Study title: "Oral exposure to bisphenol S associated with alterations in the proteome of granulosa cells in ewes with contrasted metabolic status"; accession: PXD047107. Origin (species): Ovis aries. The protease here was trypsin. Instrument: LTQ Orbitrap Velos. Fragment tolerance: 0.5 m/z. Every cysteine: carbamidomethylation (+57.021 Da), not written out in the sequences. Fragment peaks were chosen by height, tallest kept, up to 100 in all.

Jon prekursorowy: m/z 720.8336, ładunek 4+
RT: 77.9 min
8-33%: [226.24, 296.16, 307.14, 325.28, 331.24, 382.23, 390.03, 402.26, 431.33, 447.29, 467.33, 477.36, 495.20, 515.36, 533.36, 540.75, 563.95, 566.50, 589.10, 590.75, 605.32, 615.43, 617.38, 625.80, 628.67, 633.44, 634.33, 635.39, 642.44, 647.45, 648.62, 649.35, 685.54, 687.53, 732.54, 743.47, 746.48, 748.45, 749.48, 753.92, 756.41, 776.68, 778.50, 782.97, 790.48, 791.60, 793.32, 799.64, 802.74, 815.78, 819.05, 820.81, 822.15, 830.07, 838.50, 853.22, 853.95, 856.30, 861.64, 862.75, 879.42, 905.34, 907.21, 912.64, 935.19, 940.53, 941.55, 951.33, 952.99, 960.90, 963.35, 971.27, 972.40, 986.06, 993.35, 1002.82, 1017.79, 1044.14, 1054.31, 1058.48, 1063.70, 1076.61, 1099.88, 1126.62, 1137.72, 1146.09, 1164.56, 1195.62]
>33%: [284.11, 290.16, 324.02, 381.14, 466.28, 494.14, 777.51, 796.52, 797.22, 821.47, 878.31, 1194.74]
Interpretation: YCGIPGEYWLGNDKISQLTNMGPTK + a potassium ion in place of a proton (+37.956 Da) (site open) (highly likely, 90%)
Marked peaks: 402.26 y(4), 533.36 y(5), 647.45 y(6), 748.45 y(7), 861.64 y(8), 1076.61 y(10), 821.47 y(15)(2+), 878.31 y(16)(2+), 971.27 y(17)(2+), 796.52 y(21)(3+), 324.02 b(2), 381.14 b(3), 494.14 b(4), 777.51 b(7), 940.53 b(8), 1126.62 b(9), 515.36 y(5)-18, 382.23 b(3) M+1, 495.20 b(4) M+1, 749.48 y(7) M+1, 778.50 b(7) M+1, 941.55 b(8) M+1